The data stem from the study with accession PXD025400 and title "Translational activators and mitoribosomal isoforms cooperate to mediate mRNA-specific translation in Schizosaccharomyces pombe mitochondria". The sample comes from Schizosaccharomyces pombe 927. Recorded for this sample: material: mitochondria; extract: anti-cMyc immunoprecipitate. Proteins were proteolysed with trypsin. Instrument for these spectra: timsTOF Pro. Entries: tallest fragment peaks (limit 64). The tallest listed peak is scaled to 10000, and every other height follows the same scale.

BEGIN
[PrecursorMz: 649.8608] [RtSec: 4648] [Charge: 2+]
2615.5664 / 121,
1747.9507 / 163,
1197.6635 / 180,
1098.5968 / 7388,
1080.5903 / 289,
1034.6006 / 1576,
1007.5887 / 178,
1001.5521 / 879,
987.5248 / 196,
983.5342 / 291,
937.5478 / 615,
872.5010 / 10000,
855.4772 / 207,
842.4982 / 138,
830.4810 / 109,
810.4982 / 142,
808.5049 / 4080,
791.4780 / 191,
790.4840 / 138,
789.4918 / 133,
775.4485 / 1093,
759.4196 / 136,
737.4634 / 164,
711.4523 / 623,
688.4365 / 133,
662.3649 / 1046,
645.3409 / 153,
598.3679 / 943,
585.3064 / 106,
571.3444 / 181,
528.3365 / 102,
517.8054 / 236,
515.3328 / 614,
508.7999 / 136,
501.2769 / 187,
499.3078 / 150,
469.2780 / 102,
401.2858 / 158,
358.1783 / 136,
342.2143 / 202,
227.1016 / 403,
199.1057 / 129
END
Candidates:
1) TVPEPIM[Oxidation]NLLR	high, 99%
Chemical formula: C57H99N15O17S; Error: +0.5 ppm; Matched intensity: 91%; Bond coverage: 8 of 10; Taxon: Schizosaccharomyces pombe; Residues the ladder does not order: L9-R11
Peak identities: 199.1057 internal PE-CO | 227.1016 internal PE | 358.1783 internal PIM[Oxidation] | 401.2858 y3+ | 469.2780 y8-CH4SO++ | 501.2769 y8++ | 515.3328 y4+ | 585.3064 internal PIM[Oxidation]NL | 598.3679 y5-CH4SO+ | 645.3409 y5-NH3+ | 662.3649 y5+ | 711.4523 y6-CH4SO+ | 775.4485 y6+ | 808.5049 y7-CH4SO+ | 855.4772 y7-NH3+ | 872.5010 y7+ | 937.5478 y8-CH4SO+ | 983.5342 y8-H2O+ | 1001.5521 y8+ | 1034.6006 y9-CH4SO+ | 1080.5903 y9-H2O+ | 1098.5968 y9+ | 1197.6635 y10+